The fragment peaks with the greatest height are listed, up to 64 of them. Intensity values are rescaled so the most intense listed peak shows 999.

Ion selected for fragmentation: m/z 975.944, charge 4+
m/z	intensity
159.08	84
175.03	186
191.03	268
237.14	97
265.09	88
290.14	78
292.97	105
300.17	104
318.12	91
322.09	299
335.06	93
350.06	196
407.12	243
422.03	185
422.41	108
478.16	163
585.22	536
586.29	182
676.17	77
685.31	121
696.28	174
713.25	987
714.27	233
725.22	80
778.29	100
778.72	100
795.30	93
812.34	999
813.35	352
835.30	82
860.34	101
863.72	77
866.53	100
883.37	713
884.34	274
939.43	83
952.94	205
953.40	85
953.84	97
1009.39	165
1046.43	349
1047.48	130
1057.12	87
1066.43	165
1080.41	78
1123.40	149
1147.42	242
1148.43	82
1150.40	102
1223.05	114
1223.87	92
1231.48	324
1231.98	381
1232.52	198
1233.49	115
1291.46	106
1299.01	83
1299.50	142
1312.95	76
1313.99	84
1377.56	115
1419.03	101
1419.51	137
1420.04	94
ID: YWGVASFLQKGNDDHWIIDTDYETYAVQYSC(cam)R (0.99)
Mods: carbamidomethylation on C31
Molecular formula: C177H246N44O55S
Calculated mass: 3899.7526 Da
Explained intensity: 70%
Cleavages seen: 19 of 31
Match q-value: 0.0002
Observed mass: 3899.747 Da
Ion assignments: 159.08 [imm(W)], 175.03 [y_1], 318.12 [y_2-NH3], 322.09 [a_2], 335.06 [y_2], 350.06 [b_2], 407.12 [b_3], 422.03 [y_3], 478.16 [a_4], 585.22 [y_4], 586.29 [y_4 iso1], 676.17 [b_12^2+], 713.25 [y_5], 714.27 [y_5 iso1], 795.30 [y_6-NH3], 812.34 [y_6], 813.35 [y_6 iso1], 860.34 [b_15^2+], 883.37 [y_7], 884.34 [y_7 iso1], 952.94 [b_16^2+], 1009.39 [b_17^2+], 1046.43 [y_8], 1047.48 [y_8 iso1], 1057.12 [b_18-H2O^2+], 1066.43 [b_18^2+], 1123.40 [b_19^2+], 1147.42 [y_9], 1148.43 [y_9 iso1], 1223.05 [b_21-NH3^2+ or b_21-H2O^2+], 1231.98 [b_21^2+], 1312.95 [b_22^2+], 1377.56 [b_23^2+]

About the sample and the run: Digested with trypsin. Fragmented using HCD. The fragment scans are low resolution (about ±0.5 m/z).